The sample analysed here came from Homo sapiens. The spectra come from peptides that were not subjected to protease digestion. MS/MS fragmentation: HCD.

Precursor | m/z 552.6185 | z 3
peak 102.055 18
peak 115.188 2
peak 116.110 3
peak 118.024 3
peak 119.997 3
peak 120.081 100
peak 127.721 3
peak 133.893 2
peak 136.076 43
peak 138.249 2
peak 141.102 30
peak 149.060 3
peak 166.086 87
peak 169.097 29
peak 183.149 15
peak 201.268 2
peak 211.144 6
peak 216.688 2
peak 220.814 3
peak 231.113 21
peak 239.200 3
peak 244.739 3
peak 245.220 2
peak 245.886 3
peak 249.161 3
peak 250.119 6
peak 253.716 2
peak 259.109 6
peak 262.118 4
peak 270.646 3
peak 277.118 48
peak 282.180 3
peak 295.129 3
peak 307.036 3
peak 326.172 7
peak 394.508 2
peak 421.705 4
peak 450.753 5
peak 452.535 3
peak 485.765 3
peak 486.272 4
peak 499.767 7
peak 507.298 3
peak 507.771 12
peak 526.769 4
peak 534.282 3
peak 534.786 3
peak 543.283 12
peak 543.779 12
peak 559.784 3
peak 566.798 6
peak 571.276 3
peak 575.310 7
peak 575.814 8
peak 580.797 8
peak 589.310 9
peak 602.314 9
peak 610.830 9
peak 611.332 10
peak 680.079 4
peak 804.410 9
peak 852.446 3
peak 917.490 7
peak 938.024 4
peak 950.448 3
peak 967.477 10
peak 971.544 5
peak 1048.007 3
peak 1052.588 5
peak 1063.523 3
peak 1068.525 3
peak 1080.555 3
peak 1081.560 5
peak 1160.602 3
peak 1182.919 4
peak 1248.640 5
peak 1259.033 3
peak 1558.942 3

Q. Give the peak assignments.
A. 166.086 -> y1, 295.129 -> y2, 571.276 -> y4, 169.097 -> b2, 282.180 -> b3, 971.544 -> b9, 486.272 -> b9++, 543.283 -> b10++, 1248.640 -> b11, 277.118 -> y2-H2O, 507.298 -> b5-H2O, 534.282 -> b10-H2O++, 141.102 -> a2, 183.149 -> int PI-CO, 211.144 -> int PI, 262.118 -> int NF, 326.172 -> int PID, 102.055 -> immonium E, 120.081 -> immonium F, 136.076 -> immonium Y, 534.786 -> b10-H2O++ 13C

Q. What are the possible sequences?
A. {"APIDKKGNFNYIEF": "confident, 99%"}

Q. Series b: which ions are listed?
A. b2, b3, b9, b10 and b11.